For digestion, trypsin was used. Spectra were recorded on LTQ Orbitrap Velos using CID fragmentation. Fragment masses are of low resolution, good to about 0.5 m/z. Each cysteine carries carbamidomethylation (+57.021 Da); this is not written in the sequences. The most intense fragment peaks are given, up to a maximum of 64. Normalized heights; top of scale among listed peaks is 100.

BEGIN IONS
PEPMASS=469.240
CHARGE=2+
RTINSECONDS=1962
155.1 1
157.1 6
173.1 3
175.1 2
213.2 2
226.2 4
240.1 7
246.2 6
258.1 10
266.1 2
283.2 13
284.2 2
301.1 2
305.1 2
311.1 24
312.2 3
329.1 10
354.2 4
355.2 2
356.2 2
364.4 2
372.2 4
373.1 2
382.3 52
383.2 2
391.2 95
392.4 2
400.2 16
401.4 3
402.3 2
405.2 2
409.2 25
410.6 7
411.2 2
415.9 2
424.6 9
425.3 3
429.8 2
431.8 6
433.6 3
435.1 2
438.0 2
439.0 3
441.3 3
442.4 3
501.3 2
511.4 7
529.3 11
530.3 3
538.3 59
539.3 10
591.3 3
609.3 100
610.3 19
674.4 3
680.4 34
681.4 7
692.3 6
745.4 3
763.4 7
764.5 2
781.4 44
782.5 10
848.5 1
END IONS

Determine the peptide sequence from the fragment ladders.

Taking the precursor at m/z 469.240 with its charge of 2+, we get a neutral mass of 936.465 Da.

y ladder as read from the C-terminus, with water plus a proton (19.018) as the base:
y1 175.1: +156.1 = R
y2 246.2: +71.1 = A
y3 409.2: +163.0 = Y
y4 538.3: +129.1 = E
y5 609.3: +71.0 = A
y6 680.4: +71.1 = A
y7 781.4: +101.0 = T
Gap between the last y ion and the whole peptide (MH+): 156.1 = a gap that may be R, or G + V (this step gives no order)

b ladder from the N-terminus, baseline proton = 1.007:
b(n) 258.1: +257.1 = a gap that may be A + W, or C(+57.02) + P, or E + K/Q, or R + T (this step gives no order)
b(n) 329.1: +71.0 = A
b(n) 400.2: +71.1 = A
b(n) 529.3: +129.1 = E
b(n) 692.3: +163.0 = Y
Remainder from the last b ion to MH+ minus water: 227.2 = a gap that may be A + R, or K/Q + V, or L/I + N (this step gives no order)

Putting the steps together: [156.1 Da]TAAEYAR. This is not a full sequence.

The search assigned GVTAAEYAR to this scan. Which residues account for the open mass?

156.1 Da is GV, whose residues add up to 156.090.
Total: 936.466 Da calculated, 936.465 Da from the precursor.

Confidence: confident
Fragment assignments: y1 175.1; b3-H2O 240.1; y2 246.2; b3 258.1; b4-H2O 311.1; b4 329.1; a5 372.2; b5-H2O 382.3; b5-H2O iso1 383.2; y3-H2O or y7++ 391.2; b5 400.2; b5 iso1 401.4; y3 409.2; b6 529.3; b6 iso1 530.3; y4 538.3; y4 iso1 539.3; y5-H2O 591.3; y5 609.3; y5 iso1 610.3; b7-H2O 674.4; y6 680.4; y6 iso1 681.4; b7 692.3; b8-H2O 745.4; y7 781.4; y7 iso1 782.5